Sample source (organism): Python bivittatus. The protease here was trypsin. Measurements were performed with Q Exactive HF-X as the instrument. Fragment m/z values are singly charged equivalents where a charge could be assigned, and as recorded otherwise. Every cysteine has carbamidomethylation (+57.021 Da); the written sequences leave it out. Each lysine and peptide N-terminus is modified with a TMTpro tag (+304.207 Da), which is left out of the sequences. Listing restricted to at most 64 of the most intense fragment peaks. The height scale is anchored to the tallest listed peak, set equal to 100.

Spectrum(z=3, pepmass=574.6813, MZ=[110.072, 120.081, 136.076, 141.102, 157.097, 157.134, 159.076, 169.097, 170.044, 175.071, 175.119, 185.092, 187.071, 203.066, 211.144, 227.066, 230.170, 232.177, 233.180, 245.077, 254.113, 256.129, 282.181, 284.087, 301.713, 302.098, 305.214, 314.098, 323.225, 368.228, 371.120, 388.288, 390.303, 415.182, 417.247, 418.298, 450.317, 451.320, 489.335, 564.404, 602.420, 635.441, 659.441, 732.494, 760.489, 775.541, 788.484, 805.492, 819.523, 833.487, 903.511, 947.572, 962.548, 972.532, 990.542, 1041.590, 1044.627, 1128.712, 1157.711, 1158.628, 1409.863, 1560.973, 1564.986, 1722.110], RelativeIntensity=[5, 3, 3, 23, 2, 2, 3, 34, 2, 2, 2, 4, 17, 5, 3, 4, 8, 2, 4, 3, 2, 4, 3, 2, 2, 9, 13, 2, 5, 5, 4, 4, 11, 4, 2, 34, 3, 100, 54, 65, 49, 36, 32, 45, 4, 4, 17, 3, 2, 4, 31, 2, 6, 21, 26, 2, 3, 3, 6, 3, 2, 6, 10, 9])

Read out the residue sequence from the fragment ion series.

The precursor is at m/z 574.6813, its charge is 3+, and its neutral mass is 1721.022 Da.

y series (read from the C-terminus; start 19.018, water plus a proton):
y1 451.320: +432.302 = K(+304.21)
y2 564.404: +113.084 = L/I
y3 635.441: +71.037 = A
y4 732.494: +97.053 = P
y5 819.523: +87.029 = S
Going from the last y ion to the whole peptide (MH+): 902.51 = a gap, left open

The b series is read from the N-terminus and starts from a proton (1.007):
b1 418.298: +417.291 = L/I with the terminal +304.21
b2 489.335: +71.037 = A
b3 602.420: +113.085 = L/I
b4 659.441: +57.021 = G
b5 788.484: +129.043 = E
b6 903.511: +115.027 = D
b7 990.542: +87.031 = S
b9 1158.628: +168.086 = tentatively A + P, order unknown
Delta (MH+ - H2O - last b): 545.39 = tentatively K(+304.21) + L/I, order unknown

The match is IALGEDSPAIK (calculated mass 1721.022 Da). Caveat: nothing in these steps tells L from I.

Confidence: very strong
Fragment annotation: 141.102 (int(PA-CO)), 157.097 (int(SP-CO)), 159.076 (int(GE-CO)), 169.097 (int(PA)), 175.071 (int(DS-CO)), 185.092 (int(SP)), 187.071 (int(GE)), 203.066 (int(DS)), 227.066 (int(ED-H2O)), 245.077 (int(ED)), 256.129 (int(SPA)), 282.181 (int(PAI)), 284.087 (int(GED-H2O)), 302.098 (int(GED)), 305.214 (whole tag), 390.303 (a1), 415.182 (int(LGED)), 418.298 (b1), 451.320 (y1), 489.335 (b2), 564.404 (y2), 602.420 (b3), 635.441 (y3), 659.441 (b4), 732.494 (y4), 760.489 (a5), 788.484 (b5), 819.523 (y5), 903.511 (b6), 962.548 (a7), 972.532 (b7-H2O), 990.542 (b7), 1158.628 (b9)